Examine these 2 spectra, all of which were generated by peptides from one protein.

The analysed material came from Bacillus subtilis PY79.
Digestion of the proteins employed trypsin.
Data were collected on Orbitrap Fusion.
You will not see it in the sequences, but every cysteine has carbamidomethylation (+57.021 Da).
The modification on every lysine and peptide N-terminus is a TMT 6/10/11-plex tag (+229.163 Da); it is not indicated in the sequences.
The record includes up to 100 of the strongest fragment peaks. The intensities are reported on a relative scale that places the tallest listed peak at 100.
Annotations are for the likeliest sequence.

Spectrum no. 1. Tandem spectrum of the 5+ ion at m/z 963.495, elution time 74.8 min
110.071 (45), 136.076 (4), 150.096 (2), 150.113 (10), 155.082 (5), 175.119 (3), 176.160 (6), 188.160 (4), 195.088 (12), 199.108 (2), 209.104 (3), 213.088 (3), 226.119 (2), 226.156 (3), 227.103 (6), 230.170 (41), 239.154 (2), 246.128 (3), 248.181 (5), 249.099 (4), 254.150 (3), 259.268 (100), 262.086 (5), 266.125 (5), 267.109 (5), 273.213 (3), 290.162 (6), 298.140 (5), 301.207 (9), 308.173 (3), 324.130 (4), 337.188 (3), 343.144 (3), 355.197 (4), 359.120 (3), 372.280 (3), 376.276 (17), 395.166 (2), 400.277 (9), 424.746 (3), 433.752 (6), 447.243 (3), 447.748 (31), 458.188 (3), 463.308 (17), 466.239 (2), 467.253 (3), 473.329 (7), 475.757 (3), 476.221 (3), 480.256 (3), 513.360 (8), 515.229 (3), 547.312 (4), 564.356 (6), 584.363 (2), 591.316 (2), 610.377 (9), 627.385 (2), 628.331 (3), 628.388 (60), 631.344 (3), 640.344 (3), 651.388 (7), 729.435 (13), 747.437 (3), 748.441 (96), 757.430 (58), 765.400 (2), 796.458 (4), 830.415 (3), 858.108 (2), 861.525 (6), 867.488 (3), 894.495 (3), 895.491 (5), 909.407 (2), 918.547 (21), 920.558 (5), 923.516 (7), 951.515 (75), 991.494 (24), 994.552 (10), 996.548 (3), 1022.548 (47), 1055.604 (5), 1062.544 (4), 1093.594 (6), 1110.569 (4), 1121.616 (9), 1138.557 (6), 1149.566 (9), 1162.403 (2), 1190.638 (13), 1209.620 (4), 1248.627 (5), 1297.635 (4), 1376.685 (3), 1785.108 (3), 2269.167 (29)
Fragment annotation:
376.276,y1
463.308,y2
564.356,y3
651.388,y4
748.441,y5
861.525,y6
918.547,y7
1055.604,y8
301.207,b1
400.277,b2
513.360,b3
628.388,b4
757.430,b5
894.495,b6
447.748,b6²⁺
951.515,b7
1022.548,b8
1121.616,b9
640.344,b11²⁺
996.548,b15²⁺
610.377,b4-H2O
467.253,b7-H2O²⁺
1190.638,b10-H2O
631.344,b11-H2O²⁺
923.516,b14-NH3²⁺
273.213,a1
372.280,a2
729.435,a5
994.552,a8
155.082,int PG
195.088,int HG
199.108,int PE-CO
209.104,int AH
227.103,int PE
249.099,int EH-H2O
254.150,int PGV
262.086,int TC
266.125,int HGA
267.109,int EH
298.140,int APE
308.173,int VAH
324.130,int EHG
355.197,int VSAP
359.120,int NDE
395.166,int EHGA
458.188,int VNDE
515.229,int PGVTC
584.363,int PEK
765.400,int KEYD
991.494,int PEKEYD
110.071,immonium H
136.076,immonium Y
230.170,whole tag
Proposed peptide: AVLDEHGAVSAPEKEYDFPGVTCISVNDEVAHGIPSTSK
Confidence: high, 99%

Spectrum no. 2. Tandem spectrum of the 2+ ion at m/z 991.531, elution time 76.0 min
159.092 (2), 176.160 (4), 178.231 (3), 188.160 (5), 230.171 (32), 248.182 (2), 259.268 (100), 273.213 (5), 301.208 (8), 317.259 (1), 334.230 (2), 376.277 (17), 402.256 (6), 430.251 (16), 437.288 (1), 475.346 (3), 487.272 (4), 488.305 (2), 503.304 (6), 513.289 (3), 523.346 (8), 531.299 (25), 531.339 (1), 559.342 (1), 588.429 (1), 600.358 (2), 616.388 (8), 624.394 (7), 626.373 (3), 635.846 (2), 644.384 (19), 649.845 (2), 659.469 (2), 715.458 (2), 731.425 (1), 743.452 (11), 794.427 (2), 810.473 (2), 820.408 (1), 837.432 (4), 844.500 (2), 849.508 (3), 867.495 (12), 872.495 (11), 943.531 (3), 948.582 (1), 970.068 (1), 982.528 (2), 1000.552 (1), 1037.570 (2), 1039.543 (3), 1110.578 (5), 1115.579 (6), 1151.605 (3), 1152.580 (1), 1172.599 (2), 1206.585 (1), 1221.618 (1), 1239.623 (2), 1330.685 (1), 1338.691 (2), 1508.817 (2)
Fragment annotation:
376.277,y1
523.346,y2
624.394,y3
810.473,y4
867.495,y5
982.528,y6
1039.543,y7
1110.578,y8
1239.623,y9
1338.691,y10
301.208,b1
430.251,b2
531.299,b3
644.384,b4
743.452,b5
872.495,b6
943.531,b7
1000.552,b8
1115.579,b9
1172.599,b10
1221.618,y9-H2O
513.289,b3-H2O
626.373,b4-H2O
273.213,a1
402.256,a2
503.304,a3
616.388,a4
715.458,a5
844.500,a6
159.092,immonium W
230.171,whole tag
Proposed peptide: AETIVEAGDGWTFK
Confidence: high, 99%

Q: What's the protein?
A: Methionine aminopeptidase 2 (mapB, O34484).

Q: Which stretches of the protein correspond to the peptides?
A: AVLDEHGAVSAPEKEYDFPGVTCISVNDEVAHGIPSTSK (45-83), AETIVEAGDGWTFK (209-222).

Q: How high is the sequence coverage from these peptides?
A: They cover 21% of the protein, 53 of its 249 residues.